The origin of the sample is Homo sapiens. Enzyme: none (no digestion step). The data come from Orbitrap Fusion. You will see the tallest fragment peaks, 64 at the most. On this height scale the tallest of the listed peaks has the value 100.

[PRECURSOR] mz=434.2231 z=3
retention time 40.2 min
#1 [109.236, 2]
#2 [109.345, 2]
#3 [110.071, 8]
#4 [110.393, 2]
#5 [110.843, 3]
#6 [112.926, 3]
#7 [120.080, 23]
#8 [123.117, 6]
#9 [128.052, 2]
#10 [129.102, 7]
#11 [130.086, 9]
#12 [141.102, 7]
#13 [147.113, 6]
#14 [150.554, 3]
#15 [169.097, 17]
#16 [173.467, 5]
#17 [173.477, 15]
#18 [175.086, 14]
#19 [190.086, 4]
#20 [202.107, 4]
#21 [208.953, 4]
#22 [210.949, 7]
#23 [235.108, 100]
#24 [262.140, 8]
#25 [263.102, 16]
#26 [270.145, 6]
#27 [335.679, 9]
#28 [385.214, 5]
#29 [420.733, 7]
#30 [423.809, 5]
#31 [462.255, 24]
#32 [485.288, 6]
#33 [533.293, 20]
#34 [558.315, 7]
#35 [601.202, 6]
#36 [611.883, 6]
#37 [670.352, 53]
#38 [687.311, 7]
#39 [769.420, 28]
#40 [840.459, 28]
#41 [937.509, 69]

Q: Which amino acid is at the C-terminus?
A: Lysine, i.e. K.

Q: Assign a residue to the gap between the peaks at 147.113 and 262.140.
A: The separation is 115.027, consistent with aspartate (D) at residue mass 115.027.

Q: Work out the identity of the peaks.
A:
ion	m/z
y1	147.113
y2	262.140
y4	462.255
y5	533.293
y6	670.352
y6²⁺	335.679
y7	769.420
y7²⁺	385.214
y8	840.459
y8²⁺	420.733
y9	937.509
b2	263.102
y1-H2O	129.102
y1-NH3	130.086
a2	235.108
internal PA-CO	141.102
internal PA	169.097
internal TPA	270.145
imm. H	110.071
imm. F	120.080

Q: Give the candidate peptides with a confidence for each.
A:
#1 DFTPAVHASLDK (0.99)

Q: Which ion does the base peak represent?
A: Ion: a2. m/z: 235.108. Corresponds to the first 2 residues (DF), charge 1+, minus CO.

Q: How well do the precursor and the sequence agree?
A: Since the calculated m/z is 434.2226, the error works out to +1.2 ppm.